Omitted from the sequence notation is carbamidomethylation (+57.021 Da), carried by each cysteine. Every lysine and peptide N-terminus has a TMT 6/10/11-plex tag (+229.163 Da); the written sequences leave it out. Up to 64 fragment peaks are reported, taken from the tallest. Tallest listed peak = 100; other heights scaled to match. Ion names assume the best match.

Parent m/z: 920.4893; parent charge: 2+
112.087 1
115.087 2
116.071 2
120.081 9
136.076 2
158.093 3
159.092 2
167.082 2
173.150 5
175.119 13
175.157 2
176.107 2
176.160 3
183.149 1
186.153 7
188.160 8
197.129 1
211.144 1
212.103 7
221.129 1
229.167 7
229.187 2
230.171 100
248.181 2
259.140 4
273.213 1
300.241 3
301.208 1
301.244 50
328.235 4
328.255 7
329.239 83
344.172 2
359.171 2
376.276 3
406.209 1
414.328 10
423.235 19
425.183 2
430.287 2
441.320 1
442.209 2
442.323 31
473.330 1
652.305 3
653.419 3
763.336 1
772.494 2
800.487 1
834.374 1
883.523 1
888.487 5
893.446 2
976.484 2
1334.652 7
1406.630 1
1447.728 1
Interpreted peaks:
* 175.119 = y1 +R
* 423.235 = y3 +FT
* 652.305 = y6 +GGD
* 893.446 = y8 +LQ
* 329.239 = b1 +V
* 442.323 = b2 +I
* 653.419 = b4 +PN
* 800.487 = b5 +F
* 158.093 = y1-NH3
* 259.140 = y2-NH3
* 406.209 = y3-NH3
* 763.336 = y7-NH3
* 976.484 = y9-CH4SO
* 1334.652 = y12-CH4SO
* 1447.728 = y13-CH4SO
* 883.523 = b6-CH4SO
* 301.244 = a1
* 414.328 = a2
* 772.494 = a5
* 888.487 = parent-CH4SO++
* 183.149 = int IP-CO
* 211.144 = int IP
* 212.103 = int PN
* 359.171 = int PNF
* 112.087 = imm(R-NH3)
* 120.081 = imm(F)
* 230.171 = tag ion
Candidates, best first:
  VIPNFM[Oxidation]LQGGDFTR	99%
Modifications: oxidation on M6
Share of listed intensity explained: 82%
Bond coverage: 8 of 13
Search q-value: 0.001
Measured neutral mass: 1838.964 Da
Order taken from the database: P3-N4, L7-Q8, G9-D11, F12-T13

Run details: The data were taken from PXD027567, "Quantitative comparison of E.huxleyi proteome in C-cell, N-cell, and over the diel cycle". Sample source (organism): Emiliania huxleyi. Proteolytic enzyme: trypsin. The instrument in this experiment was Q Exactive HF; ions were fragmented by HCD.